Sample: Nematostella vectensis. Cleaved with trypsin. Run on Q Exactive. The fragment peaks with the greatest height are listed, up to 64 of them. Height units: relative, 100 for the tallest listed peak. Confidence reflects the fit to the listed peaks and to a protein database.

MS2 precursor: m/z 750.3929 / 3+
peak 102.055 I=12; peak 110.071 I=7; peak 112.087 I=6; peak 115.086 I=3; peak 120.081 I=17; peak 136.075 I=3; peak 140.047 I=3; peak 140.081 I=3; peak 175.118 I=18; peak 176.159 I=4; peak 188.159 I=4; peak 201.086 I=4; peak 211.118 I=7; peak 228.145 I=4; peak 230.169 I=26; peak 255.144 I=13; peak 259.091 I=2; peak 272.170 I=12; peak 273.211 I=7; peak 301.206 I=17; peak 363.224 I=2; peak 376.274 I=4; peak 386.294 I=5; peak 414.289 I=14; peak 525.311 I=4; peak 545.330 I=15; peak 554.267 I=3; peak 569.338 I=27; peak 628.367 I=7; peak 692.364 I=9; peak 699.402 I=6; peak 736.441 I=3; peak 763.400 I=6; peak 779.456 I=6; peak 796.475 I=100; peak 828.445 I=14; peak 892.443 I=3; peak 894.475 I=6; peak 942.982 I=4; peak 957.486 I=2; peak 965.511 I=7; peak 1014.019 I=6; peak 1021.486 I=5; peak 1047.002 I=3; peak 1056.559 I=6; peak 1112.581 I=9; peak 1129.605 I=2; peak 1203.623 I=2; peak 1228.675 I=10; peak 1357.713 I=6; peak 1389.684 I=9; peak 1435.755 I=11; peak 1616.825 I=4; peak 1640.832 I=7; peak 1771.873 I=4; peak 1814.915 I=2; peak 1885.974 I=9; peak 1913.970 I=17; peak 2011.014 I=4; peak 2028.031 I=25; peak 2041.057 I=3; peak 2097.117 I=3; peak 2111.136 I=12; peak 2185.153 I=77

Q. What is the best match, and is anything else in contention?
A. (tmt)-ALMM(ox)AEEVFADARPTVPR
Posterior probability: 0.98

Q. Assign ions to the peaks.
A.
y7 796.475
y5 569.338
tag ion 230.169
y1 175.118
b1 301.206
Imm-F 120.081
b3 545.330
b2 414.289
b6-CH4SO 828.445
y2-NH3 255.144
y2 272.170
Imm-E 102.055
y11 1228.675
y10-NH3 1112.581
b4 692.364
b11-CH4SO 1389.684
a1 273.211
y9-NH3 965.511
b4-CH4SO 628.367
y15-CH4SO 1640.832
b5-CH4SO 699.402
b8-CH4SO 1056.559
b5 763.400
y7-NH3 779.456
y12 1357.713
Imm-R-NH3 112.087
y8-NH3 894.475
a2 386.294
b7 1021.486
y16-CH4SO 1771.873
b13-CH4SO 1616.825
internal AE 201.086
internal AR 228.145
b6 892.443
b7-CH4SO 957.486
y10 1129.605
y6 2+ 363.224
b9-CH4SO 1203.623
b15-CH4SO 1814.915
internal EE 259.091

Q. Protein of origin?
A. VWFA domain-containing protein (NEMVEDRAFT_v1g94121, A7RUS5), residues 100 to 117.

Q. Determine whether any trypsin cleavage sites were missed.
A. Missed sites: 0.

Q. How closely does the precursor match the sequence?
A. The expected m/z is 750.3922, making the error +1.0 ppm.

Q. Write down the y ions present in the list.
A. y1, y2, y5, y6, y7, y10, y11 and y12.